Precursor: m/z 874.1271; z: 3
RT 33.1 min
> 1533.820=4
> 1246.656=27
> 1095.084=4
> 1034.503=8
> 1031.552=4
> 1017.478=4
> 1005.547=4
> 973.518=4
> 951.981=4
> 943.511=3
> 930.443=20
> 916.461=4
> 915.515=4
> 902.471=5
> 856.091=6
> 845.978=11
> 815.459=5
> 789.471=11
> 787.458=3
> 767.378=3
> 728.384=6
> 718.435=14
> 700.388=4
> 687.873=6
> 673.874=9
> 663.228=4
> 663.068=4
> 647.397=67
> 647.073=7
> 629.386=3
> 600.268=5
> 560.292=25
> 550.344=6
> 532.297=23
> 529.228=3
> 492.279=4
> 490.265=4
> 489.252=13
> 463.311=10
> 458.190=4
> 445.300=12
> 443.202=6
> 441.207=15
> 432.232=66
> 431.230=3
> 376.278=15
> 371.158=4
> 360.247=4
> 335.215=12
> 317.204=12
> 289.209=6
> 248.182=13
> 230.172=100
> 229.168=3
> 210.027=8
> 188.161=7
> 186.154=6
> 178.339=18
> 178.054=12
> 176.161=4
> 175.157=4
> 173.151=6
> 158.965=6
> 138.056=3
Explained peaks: 376.28 = y1 +K(tmt) | 463.31 = y2 +S | 550.34 = y3 +S | 647.40 = y4 +P | 718.44 = y5 +A | 789.47 = y6 +A | 1005.55 = y8 +SE | 1246.66 = y11 +PGS | 845.98 = y13++ +SK(tmt) | 1095.08 = y19++ | 317.20 = b1 +(tmt)-S | 432.23 = b2 +D | 489.25 = b3 +G | 560.29 = b4 +A | 728.38 = b6 +PA | 930.44 = b8 +SD | 1017.48 = b9 +S | 687.87 = b10++ +K(tmt) | 916.46 = b15++ | 951.98 = b16++ +A | 445.30 = y2-H2O | 629.39 = y4-H2O | 973.52 = y16-H2O++ | 289.21 = a1 | 532.30 = a4 | 700.39 = a6 | 371.16 = int PASD | 458.19 = int PASDS | 529.23 = int PGSSEA | 230.17 = cleaved tag
Candidates, best first:
- (tmt)-SDGAPASDSK(tmt)PGSSEAAPSSK(tmt), probability 99%
Chemical formula: C101[13C]12H185N26[15N]3O41; Calculated mass: 2619.3596 Da; Explained intensity: 70%; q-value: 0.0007; Protein: Brain acid soluble protein 1 (BASP1, P80723); Protein positions: 164-184; Order not shown by the fragments: P5-A6, S7-D8, P11-S13, S14-E15

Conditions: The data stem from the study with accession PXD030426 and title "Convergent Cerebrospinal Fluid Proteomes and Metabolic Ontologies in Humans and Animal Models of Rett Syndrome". Species listed for the study: Homo sapiens and Rattus norvegicus. Protease for the digest: trypsin. Setup: Orbitrap Fusion Lumos, HCD.